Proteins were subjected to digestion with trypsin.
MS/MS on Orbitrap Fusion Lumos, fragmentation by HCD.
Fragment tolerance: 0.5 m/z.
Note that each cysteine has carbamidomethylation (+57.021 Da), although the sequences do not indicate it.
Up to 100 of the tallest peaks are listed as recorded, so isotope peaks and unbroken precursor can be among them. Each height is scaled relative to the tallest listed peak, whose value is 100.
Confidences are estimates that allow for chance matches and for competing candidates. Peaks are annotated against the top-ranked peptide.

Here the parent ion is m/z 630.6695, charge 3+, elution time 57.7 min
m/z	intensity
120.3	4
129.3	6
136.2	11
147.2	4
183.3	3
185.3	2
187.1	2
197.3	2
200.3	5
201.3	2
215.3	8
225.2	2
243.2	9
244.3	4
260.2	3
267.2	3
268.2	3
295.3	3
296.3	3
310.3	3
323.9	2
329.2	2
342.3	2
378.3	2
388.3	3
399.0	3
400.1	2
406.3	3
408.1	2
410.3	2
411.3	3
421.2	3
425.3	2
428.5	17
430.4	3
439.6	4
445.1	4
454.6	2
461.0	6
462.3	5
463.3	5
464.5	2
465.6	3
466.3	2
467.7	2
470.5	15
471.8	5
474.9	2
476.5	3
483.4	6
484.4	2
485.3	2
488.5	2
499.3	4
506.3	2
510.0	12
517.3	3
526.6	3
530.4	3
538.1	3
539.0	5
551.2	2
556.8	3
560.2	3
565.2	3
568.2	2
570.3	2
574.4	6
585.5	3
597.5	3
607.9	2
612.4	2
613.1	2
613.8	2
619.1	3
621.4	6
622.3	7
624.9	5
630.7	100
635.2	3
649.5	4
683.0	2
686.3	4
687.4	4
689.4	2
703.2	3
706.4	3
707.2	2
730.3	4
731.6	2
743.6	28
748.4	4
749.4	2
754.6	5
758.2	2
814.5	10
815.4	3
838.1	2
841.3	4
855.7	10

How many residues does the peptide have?
A total of 17 residues.

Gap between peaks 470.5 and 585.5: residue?
The separation is 115.0, consistent with aspartate (D) at residue mass 115.0.

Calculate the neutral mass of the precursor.
1888.987 Da = 3 × (m/z − 1.00728).

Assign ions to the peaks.
y1 +K	147.2
y2 +L	260.2
y4 +PL	470.5
y5 +D	585.5
y6 +T	686.3
y7 +G	743.6
y8 +A	814.5
y8++	408.1
y13++	703.2
b2 +EI	243.2
b5 +KDY	649.5
b6 +V	748.4
b7++ +E	439.6
b8++ +A	474.9
b9++ +Q	539.0
b10++ +A	574.4
y1-H2O	129.3
b2-H2O	225.2
a2	215.3
immonium Y	136.2
b6 13C	749.4
y8 13C	815.4

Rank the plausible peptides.
EIKDYVEAQAGTDPLLK (99%)